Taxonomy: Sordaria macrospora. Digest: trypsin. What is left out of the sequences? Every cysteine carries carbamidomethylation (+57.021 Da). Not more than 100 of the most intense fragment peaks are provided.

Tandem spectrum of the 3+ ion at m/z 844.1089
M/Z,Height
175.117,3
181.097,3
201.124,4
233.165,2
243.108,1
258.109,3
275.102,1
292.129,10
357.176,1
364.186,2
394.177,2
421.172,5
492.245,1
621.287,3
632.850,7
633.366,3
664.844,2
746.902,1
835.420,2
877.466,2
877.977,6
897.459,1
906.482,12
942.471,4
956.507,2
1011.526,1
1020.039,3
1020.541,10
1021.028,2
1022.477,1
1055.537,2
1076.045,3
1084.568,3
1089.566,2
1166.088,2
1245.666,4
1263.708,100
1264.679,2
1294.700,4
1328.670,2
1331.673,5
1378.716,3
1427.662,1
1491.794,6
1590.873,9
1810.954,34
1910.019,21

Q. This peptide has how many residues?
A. A total of 23 residues.

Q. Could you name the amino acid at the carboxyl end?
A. Arginine, symbol R.

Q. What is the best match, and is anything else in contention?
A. {"SLYQEVGYVLDPHTAVGVEAARR": "99%"}

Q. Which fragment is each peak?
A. y1 at 175.117 | y12 at 1263.708 | y13 at 1378.716 | y14 at 1491.794 | y15 at 1590.873 | y16 2+ at 877.466 | y17 at 1810.954 | y18 at 1910.019 | y19 2+ at 1020.039 | b2 at 201.124 | b3 at 364.186 | b4 at 492.245 | b5 at 621.287 | y12-H2O at 1245.666 | y17-NH3 2+ at 897.459 | y19-NH3 2+ at 1011.526 | b9-NH3 at 1022.477 | int. QE at 258.109 | int. YQ at 292.129 | int. QEV at 357.176 | int. YQE at 421.172

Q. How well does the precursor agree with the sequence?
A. Error +2.9 ppm vs. calculated m/z 844.1065.

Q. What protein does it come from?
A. Threonine synthase (SMACR_08873, A0A8S8ZFR0), residues 446 to 468.

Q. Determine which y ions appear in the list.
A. y1, y12, y13, y14, y15, y16, y17, y18 and y19.